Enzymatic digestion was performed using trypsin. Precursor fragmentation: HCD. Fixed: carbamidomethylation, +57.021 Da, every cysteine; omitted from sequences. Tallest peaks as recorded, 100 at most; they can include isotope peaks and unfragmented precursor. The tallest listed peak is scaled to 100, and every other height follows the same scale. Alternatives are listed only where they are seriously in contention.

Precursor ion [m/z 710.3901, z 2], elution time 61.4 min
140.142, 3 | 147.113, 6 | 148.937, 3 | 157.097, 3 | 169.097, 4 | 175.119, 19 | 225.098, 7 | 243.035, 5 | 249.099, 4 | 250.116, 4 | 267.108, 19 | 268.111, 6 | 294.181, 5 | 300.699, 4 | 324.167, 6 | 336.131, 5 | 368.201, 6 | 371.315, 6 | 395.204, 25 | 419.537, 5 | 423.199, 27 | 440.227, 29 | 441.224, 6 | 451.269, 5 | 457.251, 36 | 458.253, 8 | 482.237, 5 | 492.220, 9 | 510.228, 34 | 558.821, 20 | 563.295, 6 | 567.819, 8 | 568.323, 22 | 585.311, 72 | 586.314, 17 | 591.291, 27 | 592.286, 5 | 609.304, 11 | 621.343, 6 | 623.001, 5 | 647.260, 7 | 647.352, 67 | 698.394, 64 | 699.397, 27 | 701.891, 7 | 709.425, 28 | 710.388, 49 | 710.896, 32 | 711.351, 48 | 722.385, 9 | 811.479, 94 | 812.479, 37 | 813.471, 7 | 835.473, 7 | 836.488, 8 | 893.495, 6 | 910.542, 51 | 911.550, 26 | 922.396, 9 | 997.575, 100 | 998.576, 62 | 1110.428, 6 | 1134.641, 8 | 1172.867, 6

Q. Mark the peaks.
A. y1 at 175.119, y4 at 457.251, y6 at 585.311, y7 at 698.394, y8 at 811.479, y9 at 910.542, y10 at 997.575, y11 at 1134.641, y11^2 at 567.819, b2 at 157.097, b4 at 423.199, b5 at 510.228, b6 at 609.304, b7 at 722.385, b8 at 835.473, y4-17 at 440.227, y11-18^2 at 558.821, b5-18 at 492.220, b6-18 at 591.291, a4 at 395.204, a5 at 482.237, precursor^2 at 710.388, int AP at 169.097, int HS at 225.098, int EH-18 at 249.099, int EH at 267.108, int HSV at 324.167, int EH M+1 at 268.111, y4 M+1 at 458.253, y6 M+1 at 586.314, y7 M+1 at 699.397, precursor^2 M+1 at 710.896, y8 M+1 at 812.479, y9 M+1 at 911.550, y10 M+1 at 998.576

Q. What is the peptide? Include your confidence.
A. GVEHSVILGAPGQR - 0.99

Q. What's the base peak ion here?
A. You are looking at y10 at m/z 997.575, which corresponds to the last 10 residues (SVILGAPGQR), charge 1+.

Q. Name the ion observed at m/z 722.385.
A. m/z 722.385 = b7; the first 7 residues (GVEHSVI), charge 1+.